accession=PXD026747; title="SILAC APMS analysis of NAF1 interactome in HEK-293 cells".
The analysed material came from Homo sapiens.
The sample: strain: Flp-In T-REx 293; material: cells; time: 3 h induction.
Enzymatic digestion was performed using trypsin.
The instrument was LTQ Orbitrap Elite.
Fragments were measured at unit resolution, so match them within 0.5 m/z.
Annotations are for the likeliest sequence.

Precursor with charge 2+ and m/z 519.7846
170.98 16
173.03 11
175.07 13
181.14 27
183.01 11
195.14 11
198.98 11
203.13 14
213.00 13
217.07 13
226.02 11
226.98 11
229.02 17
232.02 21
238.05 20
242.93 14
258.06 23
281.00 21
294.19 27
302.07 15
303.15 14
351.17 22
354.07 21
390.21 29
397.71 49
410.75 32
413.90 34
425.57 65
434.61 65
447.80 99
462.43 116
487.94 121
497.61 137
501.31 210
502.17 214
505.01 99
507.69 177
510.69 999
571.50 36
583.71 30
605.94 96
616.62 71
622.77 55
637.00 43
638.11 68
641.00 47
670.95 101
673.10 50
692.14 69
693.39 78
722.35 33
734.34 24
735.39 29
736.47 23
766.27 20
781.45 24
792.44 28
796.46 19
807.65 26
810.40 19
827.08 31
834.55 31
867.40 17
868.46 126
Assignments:
mz,ion
351.17,y3 +ISK[+4.0251]
781.45,y7
868.46,y8 +S
258.06,b3 +GLS
502.17,b5 +ED
510.69,prec-H2O++
Best hit: GLSEDVSISK[+4.0251]
How sure: 90%
Calculated mass: 1037.5543 Da | Cleavages seen: 4 of 9 | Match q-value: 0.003 | Protein's organism: Homo sapiens | Residues whose order the peaks leave open: G1-L2, E4-D5, V6-S7, I8-K10